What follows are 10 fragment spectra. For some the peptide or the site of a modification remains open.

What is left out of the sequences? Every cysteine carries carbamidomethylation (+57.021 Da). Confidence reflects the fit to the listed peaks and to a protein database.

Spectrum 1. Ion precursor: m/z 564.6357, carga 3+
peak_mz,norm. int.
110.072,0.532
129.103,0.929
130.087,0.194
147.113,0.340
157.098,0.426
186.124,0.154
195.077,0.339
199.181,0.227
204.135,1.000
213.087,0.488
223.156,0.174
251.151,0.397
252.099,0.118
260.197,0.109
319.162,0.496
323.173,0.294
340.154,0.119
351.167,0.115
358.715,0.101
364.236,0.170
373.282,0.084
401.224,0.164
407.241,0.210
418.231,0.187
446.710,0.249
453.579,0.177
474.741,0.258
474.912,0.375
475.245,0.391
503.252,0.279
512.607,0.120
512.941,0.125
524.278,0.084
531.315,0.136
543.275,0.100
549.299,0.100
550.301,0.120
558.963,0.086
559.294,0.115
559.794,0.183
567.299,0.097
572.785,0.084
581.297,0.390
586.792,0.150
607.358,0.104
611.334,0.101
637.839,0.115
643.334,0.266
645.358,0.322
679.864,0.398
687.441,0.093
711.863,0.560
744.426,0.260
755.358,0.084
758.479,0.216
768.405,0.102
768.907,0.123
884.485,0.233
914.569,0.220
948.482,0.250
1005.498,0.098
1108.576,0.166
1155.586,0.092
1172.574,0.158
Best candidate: [Acetyl]-LIHLSHGM[Oxidation]VNLVDGK with an M+1 precursor
ID confidence: 0.99
Elemental formula: C74H123N21O22S | Backbone bonds with an ion: 13 of 14
Peak assignments: 110.072 [imm H], 129.103 [y1-H2O], 130.087 [y1-NH3], 147.113 [y1], 186.124 [y2-H2O], 204.135 [y2], 319.162 [y3], 364.236 [internal IHL], 418.231 [y4], 474.741 [y9++], 474.912 [y13+++], 475.245 [internal HLSH], 512.607 [y14+++], 512.941 [y14+++ isotope], 531.315 [y5], 543.275 [y10++], 586.792 [y11++], 611.334 [y12-CH4SO++], 643.334 [y12++], 645.358 [y6], 679.864 [y13-CH4SO++], 711.863 [y13++], 744.426 [y7], 768.405 [y14++], 768.907 [y14++ isotope], 884.485 [y9-CH4SO], 948.482 [y9], 1108.576 [y11-CH4SO], 1172.574 [y11]

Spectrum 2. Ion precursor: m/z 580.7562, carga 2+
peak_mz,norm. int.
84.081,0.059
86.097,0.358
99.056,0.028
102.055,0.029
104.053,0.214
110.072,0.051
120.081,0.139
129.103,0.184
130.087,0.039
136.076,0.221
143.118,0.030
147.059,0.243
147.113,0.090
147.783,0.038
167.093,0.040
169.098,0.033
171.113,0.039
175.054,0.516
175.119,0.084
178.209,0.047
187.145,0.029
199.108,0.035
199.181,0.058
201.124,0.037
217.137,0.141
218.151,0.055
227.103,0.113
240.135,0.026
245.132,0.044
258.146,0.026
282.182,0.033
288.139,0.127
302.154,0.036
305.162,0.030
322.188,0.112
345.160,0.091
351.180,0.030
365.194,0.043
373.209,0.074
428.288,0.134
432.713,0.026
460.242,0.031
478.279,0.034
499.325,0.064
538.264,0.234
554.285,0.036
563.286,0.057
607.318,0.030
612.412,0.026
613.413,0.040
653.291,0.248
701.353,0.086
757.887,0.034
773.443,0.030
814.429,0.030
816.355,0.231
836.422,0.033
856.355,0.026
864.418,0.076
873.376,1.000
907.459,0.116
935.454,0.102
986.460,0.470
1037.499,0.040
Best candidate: [Acetyl]-MLGYDSEFR with an M+1 precursor
ID confidence: 0.90
Elemental formula: C51H74N12O17S | Backbone bonds with an ion: 7 of 8
Peak assignments: 86.097 [imm L/I], 102.055 [imm E], 104.053 [imm M], 120.081 [imm F], 136.076 [imm Y], 143.118 [internal LG-CO], 171.113 [internal LG], 175.119 [y1], 305.162 [y2-NH3], 322.188 [y2], 538.264 [y4], 653.291 [y5], 816.355 [y6], 856.355 [y7-NH3], 873.376 [y7], 986.460 [y8]

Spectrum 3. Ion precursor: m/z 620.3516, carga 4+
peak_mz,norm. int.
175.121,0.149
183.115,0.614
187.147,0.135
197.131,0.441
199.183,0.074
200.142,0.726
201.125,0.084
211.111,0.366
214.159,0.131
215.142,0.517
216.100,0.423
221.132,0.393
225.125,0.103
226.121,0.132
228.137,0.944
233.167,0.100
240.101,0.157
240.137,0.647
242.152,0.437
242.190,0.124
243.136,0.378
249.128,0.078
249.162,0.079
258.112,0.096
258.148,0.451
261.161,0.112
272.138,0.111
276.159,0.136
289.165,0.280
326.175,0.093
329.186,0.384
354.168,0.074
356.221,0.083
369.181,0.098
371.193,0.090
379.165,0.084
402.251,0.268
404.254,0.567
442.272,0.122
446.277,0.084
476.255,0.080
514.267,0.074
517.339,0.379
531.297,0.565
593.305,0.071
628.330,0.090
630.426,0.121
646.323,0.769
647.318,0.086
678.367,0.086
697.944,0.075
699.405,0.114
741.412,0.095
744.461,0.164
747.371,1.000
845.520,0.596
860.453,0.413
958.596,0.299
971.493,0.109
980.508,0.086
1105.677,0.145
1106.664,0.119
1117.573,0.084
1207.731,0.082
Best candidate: unknown

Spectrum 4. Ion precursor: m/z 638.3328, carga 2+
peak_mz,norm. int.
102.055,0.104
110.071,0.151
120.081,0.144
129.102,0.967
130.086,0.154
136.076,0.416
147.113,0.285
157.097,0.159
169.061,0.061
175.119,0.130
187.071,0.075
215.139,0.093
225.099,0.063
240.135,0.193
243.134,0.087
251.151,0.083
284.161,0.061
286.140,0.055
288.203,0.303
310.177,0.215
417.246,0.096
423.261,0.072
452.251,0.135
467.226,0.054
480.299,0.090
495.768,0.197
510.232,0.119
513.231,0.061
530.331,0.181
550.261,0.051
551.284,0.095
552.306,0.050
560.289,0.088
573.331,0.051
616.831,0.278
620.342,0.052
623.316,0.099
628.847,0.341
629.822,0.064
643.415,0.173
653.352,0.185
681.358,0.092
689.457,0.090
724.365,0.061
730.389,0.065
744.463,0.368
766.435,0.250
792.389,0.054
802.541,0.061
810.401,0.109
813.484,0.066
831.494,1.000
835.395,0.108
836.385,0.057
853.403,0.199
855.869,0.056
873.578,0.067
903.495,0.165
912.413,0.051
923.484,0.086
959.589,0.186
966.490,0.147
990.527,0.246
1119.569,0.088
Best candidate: [Acetyl]-LESHLTELYK with an M+1 precursor
ID confidence: 0.90
Elemental formula: C58H91N13O19 | Backbone bonds with an ion: 9 of 9
Peak assignments: 102.055 [imm E], 110.071 [imm H], 129.102 [y1-H2O], 130.086 [y1-NH3], 136.076 [imm Y], 147.113 [y1], 310.177 [y2], 423.261 [y3], 452.251 [y7++], 467.226 [internal ESHL], 495.768 [y8++], 551.284 [y9-H2O++], 552.306 [y4], 560.289 [y9++], 653.352 [y5], 766.435 [y6], 903.495 [y7], 990.527 [y8], 1119.569 [y9]

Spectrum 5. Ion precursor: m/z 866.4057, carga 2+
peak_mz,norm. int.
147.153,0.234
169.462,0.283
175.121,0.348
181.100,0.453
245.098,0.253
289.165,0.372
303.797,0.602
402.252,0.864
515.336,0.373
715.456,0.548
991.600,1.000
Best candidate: no reliable match

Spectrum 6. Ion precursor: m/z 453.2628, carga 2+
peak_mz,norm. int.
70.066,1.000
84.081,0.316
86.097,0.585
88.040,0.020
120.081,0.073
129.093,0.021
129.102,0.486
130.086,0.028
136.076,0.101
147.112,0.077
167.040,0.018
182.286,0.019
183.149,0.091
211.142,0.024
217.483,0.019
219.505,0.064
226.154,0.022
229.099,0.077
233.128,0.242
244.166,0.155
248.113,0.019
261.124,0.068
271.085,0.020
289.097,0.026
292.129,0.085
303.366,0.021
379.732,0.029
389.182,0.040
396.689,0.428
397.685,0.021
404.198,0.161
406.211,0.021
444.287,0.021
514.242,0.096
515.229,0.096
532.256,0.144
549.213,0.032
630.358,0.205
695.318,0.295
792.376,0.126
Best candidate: unassigned

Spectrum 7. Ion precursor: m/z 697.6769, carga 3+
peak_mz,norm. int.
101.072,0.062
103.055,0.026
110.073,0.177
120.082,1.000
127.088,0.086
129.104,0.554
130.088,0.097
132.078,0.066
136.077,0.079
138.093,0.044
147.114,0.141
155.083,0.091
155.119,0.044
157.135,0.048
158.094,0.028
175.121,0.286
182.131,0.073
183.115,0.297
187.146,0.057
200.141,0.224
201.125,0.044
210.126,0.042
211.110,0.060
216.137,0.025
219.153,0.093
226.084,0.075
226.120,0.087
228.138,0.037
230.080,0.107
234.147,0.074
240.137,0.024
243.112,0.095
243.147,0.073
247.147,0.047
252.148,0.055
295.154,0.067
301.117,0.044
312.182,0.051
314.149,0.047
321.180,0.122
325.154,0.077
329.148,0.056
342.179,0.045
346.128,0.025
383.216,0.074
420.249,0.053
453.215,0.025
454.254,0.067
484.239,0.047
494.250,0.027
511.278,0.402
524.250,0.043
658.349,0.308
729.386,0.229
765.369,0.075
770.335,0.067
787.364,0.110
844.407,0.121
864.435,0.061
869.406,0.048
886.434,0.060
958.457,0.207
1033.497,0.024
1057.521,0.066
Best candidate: no peptide assigned

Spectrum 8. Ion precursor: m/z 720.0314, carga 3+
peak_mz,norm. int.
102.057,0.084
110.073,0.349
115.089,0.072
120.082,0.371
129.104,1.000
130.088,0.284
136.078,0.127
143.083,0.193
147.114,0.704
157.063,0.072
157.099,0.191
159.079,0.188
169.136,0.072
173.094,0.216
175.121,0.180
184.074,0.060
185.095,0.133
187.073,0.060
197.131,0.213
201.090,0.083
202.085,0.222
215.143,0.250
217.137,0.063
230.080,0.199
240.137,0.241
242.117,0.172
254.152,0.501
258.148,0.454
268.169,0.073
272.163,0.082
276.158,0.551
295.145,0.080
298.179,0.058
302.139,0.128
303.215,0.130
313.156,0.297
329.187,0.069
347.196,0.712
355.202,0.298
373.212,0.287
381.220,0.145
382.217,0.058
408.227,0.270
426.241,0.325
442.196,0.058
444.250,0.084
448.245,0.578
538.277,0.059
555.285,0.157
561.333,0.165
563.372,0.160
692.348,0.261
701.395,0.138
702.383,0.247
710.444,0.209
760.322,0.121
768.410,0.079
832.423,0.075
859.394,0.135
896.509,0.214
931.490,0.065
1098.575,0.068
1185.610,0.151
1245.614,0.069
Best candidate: unknown

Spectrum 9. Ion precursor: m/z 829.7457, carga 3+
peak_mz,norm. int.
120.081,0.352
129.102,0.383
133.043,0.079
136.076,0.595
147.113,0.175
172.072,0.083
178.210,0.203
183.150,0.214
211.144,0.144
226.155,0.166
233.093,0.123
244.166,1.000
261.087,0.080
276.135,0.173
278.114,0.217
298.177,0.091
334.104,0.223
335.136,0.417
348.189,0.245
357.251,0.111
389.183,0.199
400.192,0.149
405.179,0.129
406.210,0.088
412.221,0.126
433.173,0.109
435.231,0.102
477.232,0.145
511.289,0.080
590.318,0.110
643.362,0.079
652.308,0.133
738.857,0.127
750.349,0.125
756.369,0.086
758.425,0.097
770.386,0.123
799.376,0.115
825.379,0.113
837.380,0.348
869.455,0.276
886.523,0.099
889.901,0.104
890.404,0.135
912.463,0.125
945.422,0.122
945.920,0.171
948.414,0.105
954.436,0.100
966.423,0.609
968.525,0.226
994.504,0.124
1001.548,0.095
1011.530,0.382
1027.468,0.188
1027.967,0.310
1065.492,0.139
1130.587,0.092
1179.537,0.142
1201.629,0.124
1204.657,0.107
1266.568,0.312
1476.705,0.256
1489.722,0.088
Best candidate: [Acetyl]-VKDEHFIVPLSNVESCLESNK with an M+1 precursor
ID confidence: 0.99
Elemental formula: C108H172N28O37S | Backbone bonds with an ion: 11 of 20
Peak assignments: 120.081 [imm F], 129.102 [y1-H2O], 133.043 [imm C(cam)], 147.113 [y1], 298.177 [internal PLS], 348.189 [y3], 412.221 [internal PLSN], 477.232 [y4], 511.289 [internal PLSNV], 590.318 [y5], 738.857 [y13++], 750.349 [y6], 837.380 [y7], 948.414 [y8-H2O], 966.423 [y8], 1065.492 [y9], 1179.537 [y10], 1266.568 [y11], 1476.705 [y13]

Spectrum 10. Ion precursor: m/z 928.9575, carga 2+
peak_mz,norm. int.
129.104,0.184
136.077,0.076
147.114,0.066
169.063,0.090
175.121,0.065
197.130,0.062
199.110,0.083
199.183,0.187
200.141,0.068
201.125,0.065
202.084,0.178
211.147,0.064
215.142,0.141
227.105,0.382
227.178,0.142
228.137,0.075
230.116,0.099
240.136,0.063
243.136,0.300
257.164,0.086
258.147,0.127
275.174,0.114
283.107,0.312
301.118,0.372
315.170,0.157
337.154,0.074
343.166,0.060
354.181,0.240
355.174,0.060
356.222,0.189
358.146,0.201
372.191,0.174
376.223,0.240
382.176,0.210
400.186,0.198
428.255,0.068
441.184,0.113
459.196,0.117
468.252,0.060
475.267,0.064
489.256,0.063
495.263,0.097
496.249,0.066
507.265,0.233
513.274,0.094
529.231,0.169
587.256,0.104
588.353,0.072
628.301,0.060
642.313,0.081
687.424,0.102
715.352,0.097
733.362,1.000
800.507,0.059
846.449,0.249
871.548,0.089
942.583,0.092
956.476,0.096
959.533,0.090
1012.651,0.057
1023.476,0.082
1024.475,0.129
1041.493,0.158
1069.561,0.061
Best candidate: unidentified

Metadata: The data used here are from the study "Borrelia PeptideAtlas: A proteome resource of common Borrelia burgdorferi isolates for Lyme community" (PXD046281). Sample from Borreliella burgdorferi.